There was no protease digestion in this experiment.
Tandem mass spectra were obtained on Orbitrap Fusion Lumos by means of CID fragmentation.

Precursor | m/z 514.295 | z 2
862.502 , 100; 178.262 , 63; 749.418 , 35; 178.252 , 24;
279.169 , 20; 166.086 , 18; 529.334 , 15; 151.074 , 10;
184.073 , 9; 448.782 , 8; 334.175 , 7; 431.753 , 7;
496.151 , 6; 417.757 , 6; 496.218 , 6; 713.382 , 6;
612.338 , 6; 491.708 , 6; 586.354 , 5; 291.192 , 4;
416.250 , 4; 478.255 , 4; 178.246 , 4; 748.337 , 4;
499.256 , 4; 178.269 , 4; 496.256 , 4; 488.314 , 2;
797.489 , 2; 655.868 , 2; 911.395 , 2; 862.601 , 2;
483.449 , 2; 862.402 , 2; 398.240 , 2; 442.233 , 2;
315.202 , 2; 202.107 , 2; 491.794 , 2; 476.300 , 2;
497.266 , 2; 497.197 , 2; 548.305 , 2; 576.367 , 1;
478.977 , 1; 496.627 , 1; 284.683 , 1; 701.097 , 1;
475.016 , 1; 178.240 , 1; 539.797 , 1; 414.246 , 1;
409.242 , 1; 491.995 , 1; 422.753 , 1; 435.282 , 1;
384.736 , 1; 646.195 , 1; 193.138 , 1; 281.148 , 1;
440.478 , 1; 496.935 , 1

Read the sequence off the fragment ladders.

In neutral form, the 2+ precursor at m/z 514.295 has a mass of 1026.575 Da.

The y ladder begins at 19.018 (water plus a proton) and is read from the C-terminus:
y1 166.086: +147.068 = F
y2 279.169: +113.083 = L/I
y3 442.233: +163.064 = Y
y4 499.256: +57.023 = G
y5 612.338: +113.082 = L/I
y6 713.382: +101.044 = T
From the last y ion up to MH+: 314.20 = a gap of unknown composition

b series from the N-terminal end, starting value H+ (1.007):
b? 315.202: +314.195 = a gap of unknown composition
b? 416.250: +101.048 = T
b? 529.334: +113.084 = L/I
b? 586.354: +57.020 = G
b? 749.418: +163.064 = Y
b? 862.502: +113.084 = L/I
Whole peptide (MH+, less water) minus the last b ion: 147.07 = F

Result: {314.195}TLGYLF, incomplete where a mass is shown. Read L as L or I.

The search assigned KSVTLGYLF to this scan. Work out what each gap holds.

314.195: KSV, 314.195 by calculation
Whole peptide: calculated 1026.575 Da, measured 1026.575.

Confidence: 99%
Explained peaks: 862.502 [b8]; 749.418 [b7]; 279.169 [y2]; 166.086 [y1]; 529.334 [b5]; 334.175 [int LGY]; 431.753 [b8++]; 713.382 [y6]; 612.338 [y5]; 586.354 [b6]; 416.250 [b4]; 499.256 [y4]; 398.240 [b4-H2O]; 442.233 [y3]; 315.202 [b3]; 422.753 [b8-H2O++]